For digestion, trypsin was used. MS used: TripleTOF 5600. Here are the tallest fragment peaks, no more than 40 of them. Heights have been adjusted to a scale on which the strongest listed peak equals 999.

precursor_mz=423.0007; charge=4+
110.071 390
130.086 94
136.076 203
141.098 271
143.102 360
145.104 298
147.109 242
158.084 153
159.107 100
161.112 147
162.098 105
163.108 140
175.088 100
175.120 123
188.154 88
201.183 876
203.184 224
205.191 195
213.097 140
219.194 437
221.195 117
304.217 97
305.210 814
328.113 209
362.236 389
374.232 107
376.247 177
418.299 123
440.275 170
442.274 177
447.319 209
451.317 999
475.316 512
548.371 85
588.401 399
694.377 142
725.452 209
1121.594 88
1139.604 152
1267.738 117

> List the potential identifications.
(+304.21)-GLIHPDDSVK(+304.21)
Probability: 0.99
Runners-up: n/a

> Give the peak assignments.
- 110.071: Imm-H
- 305.210: cleaved tag
- 328.113: int(PDD)
- 362.236: b1
- 447.319: a2
- 451.317: y1
- 475.316: b2
- 588.401: b3
- 725.452: b4
- 1121.594: b8-H2O
- 1139.604: b8

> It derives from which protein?
26S proteasome non-ATPase regulatory subunit 5 (PSMD5, Q16401), residues 91 to 100.